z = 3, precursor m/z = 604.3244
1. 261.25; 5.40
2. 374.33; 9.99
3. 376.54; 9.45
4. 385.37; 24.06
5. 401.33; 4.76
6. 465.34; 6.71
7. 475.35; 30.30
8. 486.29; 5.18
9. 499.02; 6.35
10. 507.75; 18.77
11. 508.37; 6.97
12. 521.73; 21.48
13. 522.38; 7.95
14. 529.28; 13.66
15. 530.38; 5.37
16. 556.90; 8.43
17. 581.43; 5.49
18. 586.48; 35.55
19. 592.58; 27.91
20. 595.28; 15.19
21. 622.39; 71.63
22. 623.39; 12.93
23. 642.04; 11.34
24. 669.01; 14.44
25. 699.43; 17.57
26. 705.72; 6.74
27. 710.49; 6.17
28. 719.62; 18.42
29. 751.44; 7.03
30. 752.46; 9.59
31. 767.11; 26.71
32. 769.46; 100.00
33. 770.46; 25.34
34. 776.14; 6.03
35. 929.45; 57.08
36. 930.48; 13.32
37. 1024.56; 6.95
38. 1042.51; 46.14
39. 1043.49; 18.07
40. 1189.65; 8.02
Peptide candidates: {"VSTLQGIDDIFFTLNK": 0.99}
Monoisotopic mass: 1809.9513 Da
Precursor error: +0.1 ppm
Bond coverage: 9 of 15
Neutral mass: 1809.951 Da
Fragment assignments: 769.46 [y6]; 622.39 [y5]; 929.45 [b9]; 1042.51 [b10]; 586.48 [b11-H2O++ or b6]; 475.35 [y4]; 767.11 [b14-H2O++]; 770.46 [y6 13C]; 385.37 [y6++]; 521.73 [b10++]; 719.62 [b13++]; 1043.49 [b10 13C]; 699.43 [b7]; 595.28 [b11++]; 669.01 [b12++]; 529.28 [b5]; 930.48 [b9 13C]; 623.39 [y5 13C]; 642.04 [y11++]; 374.33 [y3]; 752.46 [y6-NH3]; 556.90 [y9++]; 1189.65 [b11]; 751.44 [y6-H2O]; 1024.56 [b10-H2O]; 705.72 [y12++]; 465.34 [b9++]; 710.49 [b13-H2O++]; 776.14 [b14++]; 261.25 [y2]; 530.38 [b5 13C]; 401.33 [b4]

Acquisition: The study covers Bathymodiolus thermophilus and Bathymodiolus azoricus. Experimental condition: material: gill tissue. Proteolysis: trypsin. Low-resolution MS/MS; allow 0.5 m/z on fragment masses.